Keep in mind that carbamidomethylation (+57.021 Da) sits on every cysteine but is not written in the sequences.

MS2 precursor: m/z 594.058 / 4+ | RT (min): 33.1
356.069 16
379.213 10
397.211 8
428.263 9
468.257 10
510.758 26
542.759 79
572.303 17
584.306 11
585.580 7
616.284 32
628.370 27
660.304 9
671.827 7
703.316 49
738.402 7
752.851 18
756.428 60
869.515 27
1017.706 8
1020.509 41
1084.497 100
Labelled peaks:
| m/z | ion |
|---|---|
| 397.21 | y3 |
| 1084.50 | y9 |
| 542.76 | y9++ |
| 616.28 | y10++ |
| 703.32 | y12++ |
| 752.85 | y13++ |
| 628.37 | b6 |
| 756.43 | b7 |
| 869.52 | b8 |
| 1020.51 | y9-CH4SO |
| 510.76 | y9-CH4SO++ |
| 738.40 | b7-H2O |
Ranked matches:
* ALKDSIQIVSSFPDM[Oxidation]EKAYSK (90%)
Modifications: oxidation on M15 | Chemical formula: C105H169N25O35S | Share of listed intensity explained: 82% | Bonds covered: 7 of 20 | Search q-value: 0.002

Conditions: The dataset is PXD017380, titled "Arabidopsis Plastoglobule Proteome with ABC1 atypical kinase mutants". The sample was sourced from Arabidopsis thaliana. Experimental condition: strain: Col-0; time: 2.5 weeks growth; medium: soil, 16 hour photoperiod. Digestion enzyme: trypsin. Recorded on Q Exactive.